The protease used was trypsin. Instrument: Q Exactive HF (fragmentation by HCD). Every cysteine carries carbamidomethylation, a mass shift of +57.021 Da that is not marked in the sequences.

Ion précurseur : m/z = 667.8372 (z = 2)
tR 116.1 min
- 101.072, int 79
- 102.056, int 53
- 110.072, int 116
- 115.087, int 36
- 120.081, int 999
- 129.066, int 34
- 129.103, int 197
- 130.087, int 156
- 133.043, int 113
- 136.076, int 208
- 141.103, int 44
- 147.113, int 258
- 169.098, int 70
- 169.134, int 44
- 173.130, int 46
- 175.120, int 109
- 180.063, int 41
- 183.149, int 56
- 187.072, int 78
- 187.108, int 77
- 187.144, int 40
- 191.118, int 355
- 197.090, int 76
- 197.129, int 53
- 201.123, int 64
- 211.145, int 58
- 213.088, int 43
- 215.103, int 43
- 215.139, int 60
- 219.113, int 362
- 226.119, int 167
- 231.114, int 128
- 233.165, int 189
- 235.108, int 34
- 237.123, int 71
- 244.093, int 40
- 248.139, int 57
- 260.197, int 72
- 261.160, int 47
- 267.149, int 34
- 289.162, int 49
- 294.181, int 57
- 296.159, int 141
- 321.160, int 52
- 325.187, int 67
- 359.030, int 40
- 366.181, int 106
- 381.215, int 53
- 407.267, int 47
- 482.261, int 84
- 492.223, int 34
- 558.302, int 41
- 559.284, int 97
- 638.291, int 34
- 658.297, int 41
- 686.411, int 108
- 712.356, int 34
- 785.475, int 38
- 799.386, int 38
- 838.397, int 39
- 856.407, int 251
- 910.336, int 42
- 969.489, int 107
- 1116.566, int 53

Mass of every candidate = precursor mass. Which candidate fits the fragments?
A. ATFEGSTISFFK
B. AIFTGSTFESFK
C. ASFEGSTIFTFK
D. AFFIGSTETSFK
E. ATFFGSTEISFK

Choose D, AFFIGSTETSFK. b and y ions matched in the spectrum: 2 for A, 3 for B, 2 for C, 11 for D and 3 for E.

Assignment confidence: 0.99
Ions assigned: 102.056 imm(E) | 120.081 imm(F) | 129.103 y1-H2O | 130.087 y1-NH3 | 147.113 y1 | 191.118 a2 | 219.113 b2 | 233.165 int FI-CO | 235.108 int SF | 261.160 int FI | 294.181 y2 | 366.181 b3 | 381.215 y3 | 482.261 y4 | 712.356 y6 | 799.386 y7 | 838.397 y8-H2O | 856.407 y8 | 969.489 y9 | 1116.566 y10